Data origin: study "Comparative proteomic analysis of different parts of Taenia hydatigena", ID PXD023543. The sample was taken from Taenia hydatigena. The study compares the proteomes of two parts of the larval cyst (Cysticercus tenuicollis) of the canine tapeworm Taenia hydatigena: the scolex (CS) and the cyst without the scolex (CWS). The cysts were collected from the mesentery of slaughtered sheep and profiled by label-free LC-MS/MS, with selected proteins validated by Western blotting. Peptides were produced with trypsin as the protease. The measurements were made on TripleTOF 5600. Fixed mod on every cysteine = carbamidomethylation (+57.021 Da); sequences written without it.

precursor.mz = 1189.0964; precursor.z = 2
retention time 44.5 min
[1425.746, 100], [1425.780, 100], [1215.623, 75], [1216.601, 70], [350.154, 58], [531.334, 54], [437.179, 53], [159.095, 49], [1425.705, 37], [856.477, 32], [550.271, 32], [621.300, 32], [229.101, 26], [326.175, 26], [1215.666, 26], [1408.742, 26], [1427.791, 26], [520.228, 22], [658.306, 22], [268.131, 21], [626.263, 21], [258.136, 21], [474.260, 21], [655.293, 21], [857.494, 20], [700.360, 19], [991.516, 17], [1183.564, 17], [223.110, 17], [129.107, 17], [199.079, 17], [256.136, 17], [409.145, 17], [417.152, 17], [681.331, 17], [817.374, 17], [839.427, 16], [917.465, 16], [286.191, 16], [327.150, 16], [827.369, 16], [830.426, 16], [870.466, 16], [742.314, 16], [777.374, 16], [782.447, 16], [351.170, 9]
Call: SYWLATTEPLPMMPLDVSAVR (0.90)
Modified residues: none | Mass error: -3.2 ppm | Cleavages seen: 7 of 20 | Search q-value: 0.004 | Neutral mass: 2376.178 Da | Residues whose order the peaks leave open: S1-W3, T6-E8, P9-L10, P11-M13, P14-D16, V17-R21
Ions assigned: immonium W at 159.095, a2 at 223.110, b3 at 437.179, y5 at 531.334, b4 at 550.271, b5 at 621.300, y8 at 856.477, y11 at 1215.623, y13-NH3 at 1408.742, y13 at 1425.746